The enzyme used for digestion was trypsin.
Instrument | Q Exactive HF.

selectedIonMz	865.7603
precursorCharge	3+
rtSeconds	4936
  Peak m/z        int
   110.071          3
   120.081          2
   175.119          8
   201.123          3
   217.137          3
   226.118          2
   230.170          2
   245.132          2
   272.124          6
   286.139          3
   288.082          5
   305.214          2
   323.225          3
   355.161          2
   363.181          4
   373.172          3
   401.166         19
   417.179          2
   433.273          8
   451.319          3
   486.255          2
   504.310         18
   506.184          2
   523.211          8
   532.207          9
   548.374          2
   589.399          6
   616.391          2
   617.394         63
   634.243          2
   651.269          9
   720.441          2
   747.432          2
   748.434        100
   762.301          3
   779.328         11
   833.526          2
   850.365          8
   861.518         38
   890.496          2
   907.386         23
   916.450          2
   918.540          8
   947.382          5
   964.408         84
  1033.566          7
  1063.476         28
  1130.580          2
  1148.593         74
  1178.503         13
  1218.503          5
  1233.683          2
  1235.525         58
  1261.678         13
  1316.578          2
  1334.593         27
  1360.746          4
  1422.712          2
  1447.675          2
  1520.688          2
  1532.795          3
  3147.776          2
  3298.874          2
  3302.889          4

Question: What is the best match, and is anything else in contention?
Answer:
- [TMTpro]-QAIMIGDDIVGDVGGAQQC[Carbamidomethyl]GMR (near certain)

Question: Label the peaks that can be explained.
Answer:
y1	175.119
int. IM-CO	217.137
int. IM	245.132
int. VGD	272.124
int. IGD	286.139
int. GDD	288.082
cleaved tag	305.214
y3	363.181
int. IGDD	401.166
int. MIGD	417.179
b1	433.273
b2	504.310
y4-NH3	506.184
y4	523.211
a3	589.399
b3	617.394
y5-NH3	634.243
y5	651.269
a4	720.441
b4	748.434
y6-NH3	762.301
y6	779.328
a5	833.526
y7	850.365
b5	861.518
y8	907.386
b6	918.540
y9-NH3	947.382
y9	964.408
b7	1033.566
y10	1063.476
b8-H2O	1130.580
b8	1148.593
y11	1178.503
y12-NH3	1218.503
a9	1233.683
y12	1235.525
b9	1261.678
y13-H2O	1316.578
y13	1334.593
b10	1360.746
y14	1447.675
b12	1532.795